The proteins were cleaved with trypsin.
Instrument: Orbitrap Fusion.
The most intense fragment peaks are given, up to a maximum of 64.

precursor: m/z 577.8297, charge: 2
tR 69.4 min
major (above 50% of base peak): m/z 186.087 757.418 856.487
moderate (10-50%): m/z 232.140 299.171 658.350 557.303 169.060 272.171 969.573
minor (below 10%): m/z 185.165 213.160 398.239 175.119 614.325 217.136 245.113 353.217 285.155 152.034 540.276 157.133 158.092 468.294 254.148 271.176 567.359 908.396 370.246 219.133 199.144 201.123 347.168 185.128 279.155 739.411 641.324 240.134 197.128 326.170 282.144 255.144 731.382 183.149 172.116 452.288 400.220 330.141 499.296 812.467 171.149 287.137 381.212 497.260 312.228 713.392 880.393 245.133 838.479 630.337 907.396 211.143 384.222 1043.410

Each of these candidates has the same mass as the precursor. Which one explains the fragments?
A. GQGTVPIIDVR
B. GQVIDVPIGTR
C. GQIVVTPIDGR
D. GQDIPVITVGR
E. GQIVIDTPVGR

GQIVVTPIDGR, candidate C. Series b and y, matched ions: 4 for A, 7 for B, 12 for C, 4 for D and 8 for E.

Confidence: 0.99
Assignments: 158.092 -> a2, 169.060 -> b2-NH3, 171.149 -> int(VV-CO), 175.119 -> y1, 183.149 -> int(PI-CO), 185.165 -> int(IV-CO), 186.087 -> b2, 199.144 -> int(VV), 201.123 -> int(VT), 211.143 -> int(PI), 213.160 -> int(IV), 232.140 -> y2, 271.176 -> a3, 279.155 -> y5^2, 282.144 -> b3-NH3, 299.171 -> b3, 312.228 -> int(IVV), 326.170 -> int(PID), 330.141 -> y3-NH3, 347.168 -> y3, 370.246 -> a4, 381.212 -> b4-NH3, 398.239 -> b4, 540.276 -> y5-NH3, 557.303 -> y5, 641.324 -> y6-NH3, 658.350 -> y6, 739.411 -> y7-H2O, 757.418 -> y7, 838.479 -> y8-H2O, 856.487 -> y8, 969.573 -> y9